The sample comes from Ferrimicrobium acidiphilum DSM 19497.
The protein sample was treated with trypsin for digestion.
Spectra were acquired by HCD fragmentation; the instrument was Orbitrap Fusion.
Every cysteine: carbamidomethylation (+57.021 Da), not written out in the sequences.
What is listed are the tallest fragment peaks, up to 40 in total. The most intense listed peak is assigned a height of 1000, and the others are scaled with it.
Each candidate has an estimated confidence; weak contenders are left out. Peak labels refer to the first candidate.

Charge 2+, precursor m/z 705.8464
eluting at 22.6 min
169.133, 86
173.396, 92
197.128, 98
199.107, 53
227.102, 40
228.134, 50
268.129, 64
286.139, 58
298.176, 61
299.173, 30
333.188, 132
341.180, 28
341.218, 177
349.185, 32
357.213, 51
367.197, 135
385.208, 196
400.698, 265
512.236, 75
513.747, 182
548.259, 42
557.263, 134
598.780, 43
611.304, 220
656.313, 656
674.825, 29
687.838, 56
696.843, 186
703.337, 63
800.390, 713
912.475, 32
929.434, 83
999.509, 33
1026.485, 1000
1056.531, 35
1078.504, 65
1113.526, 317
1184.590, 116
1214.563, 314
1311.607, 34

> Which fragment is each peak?
169.133 is a2, 197.128 is b2, 199.107 is int. PT, 227.102 is int. PE, 268.129 is int. PTS-18, 286.139 is int. PTS, 298.176 is b3, 333.188 is y3, 357.213 is a4, 367.197 is b4-18, 385.208 is b4, 400.698 is y8^2, 512.236 is int. PTSPE, 513.747 is y10^2, 548.259 is y11-18^2, 557.263 is y11^2, 598.780 is y12-18^2, 611.304 is b6, 656.313 is y13^2, 696.843 is p-18^2, 703.337 is y7, 800.390 is y8, 929.434 is y9, 1026.485 is y10, 1078.504 is b11, 1113.526 is y11, 1214.563 is y12, 1311.607 is y13

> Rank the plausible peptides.
VPTSPEPPTGDTGR (0.99)

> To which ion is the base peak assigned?
The identity of the m/z 1026.485 peak is y10: the last 10 residues (PEPPTGDTGR), charge 1+.

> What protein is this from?
Uncharacterized protein (FEAC_26810, A0A0D8FRK3), residues 167 to 180.

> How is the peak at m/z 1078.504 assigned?
The peak at m/z 1078.504 is b11: the first 11 residues (VPTSPEPPTGD), charge 1+.

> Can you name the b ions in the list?
b2, b3, b4, b6 and b11.